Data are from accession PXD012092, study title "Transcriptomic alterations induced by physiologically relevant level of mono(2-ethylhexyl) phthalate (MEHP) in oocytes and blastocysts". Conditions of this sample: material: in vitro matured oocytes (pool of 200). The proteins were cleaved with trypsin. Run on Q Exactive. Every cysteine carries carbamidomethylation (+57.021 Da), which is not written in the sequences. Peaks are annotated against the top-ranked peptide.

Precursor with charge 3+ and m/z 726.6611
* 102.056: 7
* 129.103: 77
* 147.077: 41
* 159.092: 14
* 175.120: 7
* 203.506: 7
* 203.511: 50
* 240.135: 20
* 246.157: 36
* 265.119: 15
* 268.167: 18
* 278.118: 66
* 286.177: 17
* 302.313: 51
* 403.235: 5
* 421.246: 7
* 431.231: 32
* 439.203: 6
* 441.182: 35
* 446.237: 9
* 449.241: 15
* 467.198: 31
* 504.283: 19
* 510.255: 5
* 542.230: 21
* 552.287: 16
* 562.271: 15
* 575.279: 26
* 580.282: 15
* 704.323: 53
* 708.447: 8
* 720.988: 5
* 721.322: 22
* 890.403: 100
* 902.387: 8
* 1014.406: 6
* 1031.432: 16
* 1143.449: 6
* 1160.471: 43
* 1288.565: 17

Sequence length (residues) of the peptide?
Residue count: 17.

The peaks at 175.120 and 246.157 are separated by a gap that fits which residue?
A gap of 71.037 fits alanine (A), residue mass 71.037.

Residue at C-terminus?
R, that is, arginine.

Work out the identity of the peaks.
y1 +R = 175.120 | y2 +A = 246.157 | y4 +AE = 446.237 | y5 +E = 575.279 | y6 +E = 704.323 | y7 +W = 890.403 | b7 = 902.387 | b8 +E = 1031.432 | b9 +E = 1160.471 | b10 +K = 1288.565 | b8-NH3 = 1014.406 | b9-NH3 = 1143.449 | precursor-NH3+++ = 720.988 | imm(E) = 102.056 | imm(W) = 159.092

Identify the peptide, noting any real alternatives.
QTEREEEEEKWEEAEAR
Confidence: 99%